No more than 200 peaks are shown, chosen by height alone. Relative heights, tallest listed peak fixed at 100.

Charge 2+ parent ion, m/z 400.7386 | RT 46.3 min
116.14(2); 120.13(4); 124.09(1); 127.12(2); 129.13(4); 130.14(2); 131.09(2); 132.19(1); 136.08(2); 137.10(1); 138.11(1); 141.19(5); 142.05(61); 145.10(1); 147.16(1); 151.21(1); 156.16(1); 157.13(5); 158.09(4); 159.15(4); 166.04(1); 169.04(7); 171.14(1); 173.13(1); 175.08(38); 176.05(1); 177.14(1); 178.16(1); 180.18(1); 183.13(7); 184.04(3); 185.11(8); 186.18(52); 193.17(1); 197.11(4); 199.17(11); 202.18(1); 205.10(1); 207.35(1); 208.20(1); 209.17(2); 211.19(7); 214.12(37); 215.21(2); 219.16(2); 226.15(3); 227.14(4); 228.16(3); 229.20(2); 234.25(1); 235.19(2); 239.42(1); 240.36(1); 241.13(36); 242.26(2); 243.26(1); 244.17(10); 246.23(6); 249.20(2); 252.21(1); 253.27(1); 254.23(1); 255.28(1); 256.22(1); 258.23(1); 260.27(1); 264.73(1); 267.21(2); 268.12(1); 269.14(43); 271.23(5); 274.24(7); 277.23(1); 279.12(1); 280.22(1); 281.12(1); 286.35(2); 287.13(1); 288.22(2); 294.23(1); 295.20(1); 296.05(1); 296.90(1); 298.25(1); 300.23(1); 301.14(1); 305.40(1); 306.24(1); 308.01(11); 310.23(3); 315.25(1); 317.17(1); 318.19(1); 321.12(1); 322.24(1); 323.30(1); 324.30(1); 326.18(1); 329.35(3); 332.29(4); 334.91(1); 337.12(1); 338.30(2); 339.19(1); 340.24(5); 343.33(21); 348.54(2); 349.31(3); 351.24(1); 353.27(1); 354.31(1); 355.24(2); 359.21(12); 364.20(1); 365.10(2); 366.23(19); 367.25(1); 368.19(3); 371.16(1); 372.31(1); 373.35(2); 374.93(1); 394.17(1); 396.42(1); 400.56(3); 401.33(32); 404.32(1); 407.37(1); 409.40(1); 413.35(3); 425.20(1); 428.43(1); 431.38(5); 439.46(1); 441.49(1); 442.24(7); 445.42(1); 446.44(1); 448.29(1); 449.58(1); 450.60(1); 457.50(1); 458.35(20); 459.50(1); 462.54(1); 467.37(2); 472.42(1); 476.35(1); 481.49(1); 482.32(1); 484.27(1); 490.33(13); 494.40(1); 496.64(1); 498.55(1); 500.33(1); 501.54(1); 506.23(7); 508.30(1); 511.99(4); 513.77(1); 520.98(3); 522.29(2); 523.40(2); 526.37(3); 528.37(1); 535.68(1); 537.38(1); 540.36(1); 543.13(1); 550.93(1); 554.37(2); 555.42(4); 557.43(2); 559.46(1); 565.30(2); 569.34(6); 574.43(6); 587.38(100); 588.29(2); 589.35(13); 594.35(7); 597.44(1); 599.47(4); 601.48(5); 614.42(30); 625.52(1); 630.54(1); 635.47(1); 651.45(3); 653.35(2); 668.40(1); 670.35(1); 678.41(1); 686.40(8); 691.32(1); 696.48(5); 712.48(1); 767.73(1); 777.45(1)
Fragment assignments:
ion	m/z
y1 +R	175.08
y2 +A	246.23
y3 +L	359.21
y4 +V	458.35
y5 +E	587.38
y6 +V	686.40
b2 +NV	214.12
b3 +E	343.33
b4 +V	442.24
b5 +L	555.42
y1-H2O	157.13
y5-H2O	569.34
b2-NH3	197.11
a2	186.18
y4 13C	459.50
y5 13C	588.29
Best hit: NVEVLAR - low; or VNEVIAR - very low
The fragments do not clearly separate these candidates.
Precursor neutral mass: 799.463 Da

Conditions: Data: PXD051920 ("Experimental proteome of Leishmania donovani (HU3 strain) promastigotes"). The sample was obtained from Leishmania donovani. Recorded for this sample: strain: HU3; material: promastigote cells; time: mid-logarithmic growth phase; medium: RPMI with 10% fetal bovine serum and hemin. Digestion enzyme: trypsin. Source instrument: LTQ Orbitrap Velos. Fragment tolerance: 0.5 m/z.